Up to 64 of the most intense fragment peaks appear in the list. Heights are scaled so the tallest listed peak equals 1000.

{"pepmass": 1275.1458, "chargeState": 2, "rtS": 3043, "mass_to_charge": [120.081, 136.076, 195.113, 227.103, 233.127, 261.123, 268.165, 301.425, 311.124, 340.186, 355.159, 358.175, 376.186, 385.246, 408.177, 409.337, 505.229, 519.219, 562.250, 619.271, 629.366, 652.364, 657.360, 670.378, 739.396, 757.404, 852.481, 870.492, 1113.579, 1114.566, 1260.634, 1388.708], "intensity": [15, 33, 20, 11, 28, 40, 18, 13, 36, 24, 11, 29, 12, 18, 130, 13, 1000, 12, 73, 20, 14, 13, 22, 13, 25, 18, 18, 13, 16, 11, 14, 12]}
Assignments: y2 +YE (311.124); y3 +P (408.177); y4 +P (505.229); b4 (385.246); b6 +LD[+57.0215] (670.378); b7 +S (757.404); b8 +L (870.492); b10 +QD (1113.579); b12 +FQ (1388.708); b3-H2O (268.165); b6-H2O (652.364); b7-H2O (739.396); b8-H2O (852.481); internal PP (195.113); internal PE (227.103); internal PY-CO (233.127); internal PY (261.123); internal PEL (340.186); internal QPE (355.159); internal PPY (358.175); internal QDFQ (519.219); internal PELFGL (657.360); imm F (120.081); imm Y (136.076)
Matches: {"ATLVLD[+57.0215]SLQDFQPELFGLPPYE": 0.40, "something else": 0.60}

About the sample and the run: The biological material was derived from Equus caballus. Recorded for this sample: material: embryo (conceptus). The protease used was trypsin. Instrument: Q Exactive HF; fragmentation: HCD.